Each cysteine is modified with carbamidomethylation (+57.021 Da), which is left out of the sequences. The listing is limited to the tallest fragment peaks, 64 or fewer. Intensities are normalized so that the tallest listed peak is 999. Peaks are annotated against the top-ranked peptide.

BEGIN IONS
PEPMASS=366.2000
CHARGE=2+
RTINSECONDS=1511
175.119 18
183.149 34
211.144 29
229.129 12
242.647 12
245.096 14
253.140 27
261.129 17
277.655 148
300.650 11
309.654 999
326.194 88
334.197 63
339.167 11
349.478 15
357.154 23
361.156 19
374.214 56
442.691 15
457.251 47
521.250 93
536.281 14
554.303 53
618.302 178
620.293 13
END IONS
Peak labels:
  175.119 y1
  183.149 a2
  211.144 b2
  229.129 y4-CH4SO++
  245.096 internal-PM(ox)
  261.129 y4++
  277.655 y5-CH4SO++
  309.654 y5++
  334.197 precursor-CH4SO++
  374.214 y3
  457.251 y4-CH4SO
  521.250 y4
  554.303 y5-CH4SO
  618.302 y5
Potential peptides: {"IPM(ox)AQR": "80%", "LPM(ox)AQR": "5%"}

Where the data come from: The sample comes from Homo sapiens. The proteins were cleaved with trypsin. Fragmentation technique: HCD.